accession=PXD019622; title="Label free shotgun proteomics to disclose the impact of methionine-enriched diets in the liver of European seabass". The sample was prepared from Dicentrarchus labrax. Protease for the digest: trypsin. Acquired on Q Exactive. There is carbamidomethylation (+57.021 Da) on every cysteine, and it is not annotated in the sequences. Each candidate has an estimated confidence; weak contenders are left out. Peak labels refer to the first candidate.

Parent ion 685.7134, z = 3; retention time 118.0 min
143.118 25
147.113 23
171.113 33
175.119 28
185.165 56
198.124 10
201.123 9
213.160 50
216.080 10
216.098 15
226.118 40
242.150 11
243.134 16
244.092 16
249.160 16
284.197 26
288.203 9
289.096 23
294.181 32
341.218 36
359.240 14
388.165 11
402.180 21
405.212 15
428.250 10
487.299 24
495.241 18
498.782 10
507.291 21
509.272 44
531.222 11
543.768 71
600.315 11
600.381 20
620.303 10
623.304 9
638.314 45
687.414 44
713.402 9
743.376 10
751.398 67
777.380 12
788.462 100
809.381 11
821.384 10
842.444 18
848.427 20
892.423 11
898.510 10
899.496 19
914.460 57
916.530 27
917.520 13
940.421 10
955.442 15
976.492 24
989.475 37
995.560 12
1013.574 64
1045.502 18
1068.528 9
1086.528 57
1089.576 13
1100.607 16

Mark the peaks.
y1 +R (175.12); y2 +L (288.20); y3 +A (359.24); y4 +Q (487.30); y5 +L (600.38); y6 +S (687.41); y7 +T (788.46); y8 +Q (916.53); y9 +P (1013.57); y9++ (507.29); y10 +S (1100.61); b2 +VL (213.16); b5 +VCQ (600.32); b6 +L (713.40); b7 +E (842.44); y8-H2O (898.51); y8-NH3 (899.50); y9-H2O (995.56); y9-NH3++ (498.78); a2 (185.17); int(VCQ) (388.17); int(CQL) (402.18); int(CQLE) (531.22)

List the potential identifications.
VLVCQLEISPQTSLQALR
Chance of being right: 99%
Competing matches: nothing close

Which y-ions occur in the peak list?
y1, y2, y3, y4, y5, y6, y7, y8, y9 and y10.

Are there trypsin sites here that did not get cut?
No, none.

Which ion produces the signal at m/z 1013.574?
For m/z 1013.574, the assignment is y9: the last 9 residues (PQTSLQALR), charge 1+.